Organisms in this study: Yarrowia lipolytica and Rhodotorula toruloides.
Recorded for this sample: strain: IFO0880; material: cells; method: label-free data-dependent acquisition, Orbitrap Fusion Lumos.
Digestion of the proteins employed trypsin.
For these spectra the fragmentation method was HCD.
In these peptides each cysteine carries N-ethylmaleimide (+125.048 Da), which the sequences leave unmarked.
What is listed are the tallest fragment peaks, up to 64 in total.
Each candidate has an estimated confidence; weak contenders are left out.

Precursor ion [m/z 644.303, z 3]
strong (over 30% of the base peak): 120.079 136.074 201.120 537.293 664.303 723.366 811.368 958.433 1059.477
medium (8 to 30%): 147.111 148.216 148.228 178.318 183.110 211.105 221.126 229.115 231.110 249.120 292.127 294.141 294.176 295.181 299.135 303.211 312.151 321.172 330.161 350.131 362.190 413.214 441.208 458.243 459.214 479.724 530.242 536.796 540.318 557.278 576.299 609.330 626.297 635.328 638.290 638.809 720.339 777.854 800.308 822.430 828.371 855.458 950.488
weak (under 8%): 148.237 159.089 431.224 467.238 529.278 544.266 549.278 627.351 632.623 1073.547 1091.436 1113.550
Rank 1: QFTDYYYQVFSADRK
ID confidence: high
Elemental formula: C90H123N21O27
Calculated mass: 1929.8897 Da
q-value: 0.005
Protein match: Nuclear transport factor 2 (FGENESH: predicted gene_7.145, A0A061B070)
Location: 10-24
Stretches of unproven order: Q1-F2, S11-D13
Fragment annotation:
  147.11 y1
  303.21 y2
  576.30 y5
  723.37 y6
  362.19 y6++
  822.43 y7
  950.49 y8
  1113.55 y9
  557.28 y9++
  638.81 y10++
  720.34 y11++
  777.85 y12++
  828.37 y13++
  467.24 y8-NH3++
  800.31 b6-H2O
  1091.44 b8-H2O
  638.29 p-H2O+++
  120.08 Imm-F
  136.07 Imm-Y